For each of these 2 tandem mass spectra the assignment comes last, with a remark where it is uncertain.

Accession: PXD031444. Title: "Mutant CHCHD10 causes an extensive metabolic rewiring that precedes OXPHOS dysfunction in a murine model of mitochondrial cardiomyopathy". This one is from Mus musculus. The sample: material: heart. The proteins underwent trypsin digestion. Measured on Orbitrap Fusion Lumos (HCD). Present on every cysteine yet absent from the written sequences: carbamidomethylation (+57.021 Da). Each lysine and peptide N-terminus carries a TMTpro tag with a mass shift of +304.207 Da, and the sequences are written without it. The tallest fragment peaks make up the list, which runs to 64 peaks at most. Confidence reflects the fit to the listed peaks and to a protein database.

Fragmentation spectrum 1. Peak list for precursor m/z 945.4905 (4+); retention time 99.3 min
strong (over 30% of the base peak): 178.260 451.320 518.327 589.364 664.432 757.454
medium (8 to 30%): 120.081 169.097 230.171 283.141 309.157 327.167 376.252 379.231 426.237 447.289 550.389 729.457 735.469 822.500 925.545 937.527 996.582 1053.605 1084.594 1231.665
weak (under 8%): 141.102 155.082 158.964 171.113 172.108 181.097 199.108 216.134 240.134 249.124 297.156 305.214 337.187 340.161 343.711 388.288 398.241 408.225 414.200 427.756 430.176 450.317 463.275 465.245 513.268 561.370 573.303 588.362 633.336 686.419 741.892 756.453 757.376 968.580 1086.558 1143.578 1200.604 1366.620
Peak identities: 451.320 is y1 | 550.389 is y2 | 664.432 is y3 | 735.469 is y4 | 822.500 is y5 | 937.527 is y6 | 1084.594 is y7 | 1231.665 is y8 | 376.252 is b1 | 447.289 is b2 | 518.327 is b3 | 589.364 is b4 | 686.419 is b5 | 757.454 is b6 | 925.545 is b8 | 996.582 is b9 | 1053.605 is b10 | 561.370 is a4 | 729.457 is a6 | 968.580 is a9 | 141.102 is AP-CO internal | 169.097 is AP internal | 171.113 is PT-CO internal | 181.097 is PT-H2O internal | 199.108 is PT internal | 240.134 is AAP internal | 249.124 is FT internal | 297.156 is PAAG internal | 309.157 is PTQ-H2O internal | 327.167 is PTQ internal | 337.187 is APAP internal | 408.225 is PAPAA internal | 414.200 is SPTQ internal | 426.237 is PTQV internal | 430.176 is P(ox)GQM internal | 465.245 is PAPAAG internal | 573.303 is PTQVF internal | 120.081 is immonium F | 305.214 is whole tag
Best match: AAAAPAPAAGP(ox)GQMSFTFASPTQVFFDSANVK - 0.55; or AAAAPAPAAGPGQM(ox)SFTFASPTQVFFDSANVK - 0.40

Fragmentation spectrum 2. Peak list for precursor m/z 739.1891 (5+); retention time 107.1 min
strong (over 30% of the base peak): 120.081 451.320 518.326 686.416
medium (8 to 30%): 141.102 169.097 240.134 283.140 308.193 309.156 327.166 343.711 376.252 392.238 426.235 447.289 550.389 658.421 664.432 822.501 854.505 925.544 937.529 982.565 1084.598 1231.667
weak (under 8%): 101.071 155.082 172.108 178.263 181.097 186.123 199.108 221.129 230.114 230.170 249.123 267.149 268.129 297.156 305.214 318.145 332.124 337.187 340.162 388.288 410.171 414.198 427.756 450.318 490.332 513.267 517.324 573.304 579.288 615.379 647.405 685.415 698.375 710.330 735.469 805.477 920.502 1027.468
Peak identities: 451.320 is y1 | 550.389 is y2 | 664.432 is y3 | 735.469 is y4 | 822.501 is y5 | 937.529 is y6 | 1084.598 is y7 | 1231.667 is y8 | 376.252 is b1 | 447.289 is b2 | 518.326 is b3 | 615.379 is b4 | 686.416 is b5 | 854.505 is b7 | 925.544 is b8 | 982.565 is b9 | 647.405 is y3-NH3 | 805.477 is y5-NH3 | 920.502 is y6-NH3 | 490.332 is a3 | 658.421 is a5 | 141.102 is AP-CO internal | 155.082 is GP internal | 169.097 is AP internal | 181.097 is PT-H2O internal | 199.108 is PT internal | 221.129 is FT-CO internal | 230.114 is TQ internal | 240.134 is AAP internal | 249.123 is FT internal | 283.140 is PGQ internal | 297.156 is PAAG internal | 309.156 is PTQ-H2O internal | 327.166 is PTQ internal | 337.187 is APAP internal | 340.162 is GPGQ internal | 410.171 is FFD internal | 414.198 is SPTQ internal | 426.235 is PTQV internal | 573.304 is PTQVF internal | 101.071 is immonium Q | 120.081 is immonium F | 305.214 is whole tag
Best match: AAAPAPAAGPGQMSFTFASPTQVFFDSANVK - 0.99